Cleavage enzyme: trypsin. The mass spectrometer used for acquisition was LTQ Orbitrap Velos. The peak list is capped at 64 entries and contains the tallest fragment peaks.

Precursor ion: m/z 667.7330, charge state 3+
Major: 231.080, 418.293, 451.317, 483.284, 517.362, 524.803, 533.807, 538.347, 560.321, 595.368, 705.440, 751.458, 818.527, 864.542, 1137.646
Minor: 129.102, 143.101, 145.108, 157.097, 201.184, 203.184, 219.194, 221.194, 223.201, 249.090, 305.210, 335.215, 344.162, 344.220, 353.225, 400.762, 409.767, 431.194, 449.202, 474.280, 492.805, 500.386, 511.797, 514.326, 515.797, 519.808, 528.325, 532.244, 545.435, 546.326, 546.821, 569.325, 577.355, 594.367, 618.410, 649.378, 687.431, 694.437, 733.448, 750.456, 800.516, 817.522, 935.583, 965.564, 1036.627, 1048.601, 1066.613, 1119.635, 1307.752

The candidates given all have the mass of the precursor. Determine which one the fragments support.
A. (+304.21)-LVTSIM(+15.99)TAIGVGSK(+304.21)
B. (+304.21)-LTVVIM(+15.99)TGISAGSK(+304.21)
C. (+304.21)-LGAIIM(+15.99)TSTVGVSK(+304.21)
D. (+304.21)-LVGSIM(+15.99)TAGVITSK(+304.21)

Candidate A, (+304.21)-LVTSIM(+15.99)TAIGVGSK(+304.21). Counting the matched b and y ions gives 17 for A, 5 for B, 5 for C and 4 for D.

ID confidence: confident
Peak labels:
mz,ion
129.10,internal GV-CO
157.10,internal GV
231.08,internal M(+15.99)T-H2O
249.09,internal M(+15.99)T
305.21,cleaved tag
418.29,b1
449.20,internal TSIM(+15.99)
451.32,y1
517.36,b2
538.35,y2
577.36,y3-H2O
595.37,y3
618.41,b3
687.43,b4-H2O
694.44,y4
705.44,b4
733.45,y5-H2O
751.46,y5
800.52,b5-H2O
818.53,b5
864.54,y6
935.58,y7
965.56,b6
1036.63,y8
1048.60,b7-H2O
1066.61,b7
1119.64,b8-H2O
1137.65,b8
1307.75,b10